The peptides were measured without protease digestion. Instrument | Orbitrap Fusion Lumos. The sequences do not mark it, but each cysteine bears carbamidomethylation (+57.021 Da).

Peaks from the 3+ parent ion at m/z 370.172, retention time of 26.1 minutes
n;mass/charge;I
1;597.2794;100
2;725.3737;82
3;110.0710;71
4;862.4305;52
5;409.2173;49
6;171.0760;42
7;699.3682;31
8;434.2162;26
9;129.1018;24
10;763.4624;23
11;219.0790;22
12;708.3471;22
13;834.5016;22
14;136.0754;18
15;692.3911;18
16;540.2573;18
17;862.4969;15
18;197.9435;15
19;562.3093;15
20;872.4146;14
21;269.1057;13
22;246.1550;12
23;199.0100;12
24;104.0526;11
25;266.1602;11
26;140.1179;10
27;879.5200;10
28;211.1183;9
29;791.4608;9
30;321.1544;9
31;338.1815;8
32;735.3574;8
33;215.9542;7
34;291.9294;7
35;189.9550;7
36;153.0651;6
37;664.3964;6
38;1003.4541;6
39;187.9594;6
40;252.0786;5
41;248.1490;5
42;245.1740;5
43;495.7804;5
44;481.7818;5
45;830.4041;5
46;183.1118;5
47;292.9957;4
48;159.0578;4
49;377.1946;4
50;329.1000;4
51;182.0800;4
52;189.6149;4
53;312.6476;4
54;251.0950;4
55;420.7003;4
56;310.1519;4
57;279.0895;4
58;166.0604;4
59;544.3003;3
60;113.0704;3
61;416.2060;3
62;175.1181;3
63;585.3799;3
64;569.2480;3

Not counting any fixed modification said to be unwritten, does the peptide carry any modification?
Nope.

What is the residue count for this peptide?
9 residues in total.

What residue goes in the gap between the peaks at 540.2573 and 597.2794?
The gap is 57.0221, which matches glycine (G), residue mass 57.0215.

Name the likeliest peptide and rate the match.
DMHKGMARY - 99%

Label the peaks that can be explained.
182.0800 [y1 +Y], 338.1815 [y2 +R], 409.2173 [y3 +A], 540.2573 [y4 +M], 597.2794 [y5 +G], 725.3737 [y6 +K], 862.4305 [y7 +H], 569.2480 [b5], 321.1544 [y2-NH3], 708.3471 [y6-NH3], 219.0790 [a2], 266.1602 [int(HK)], 269.1057 [int(MH)], 416.2060 [int(GMAR)], 104.0526 [imm. M], 110.0710 [imm. H], 136.0754 [imm. Y]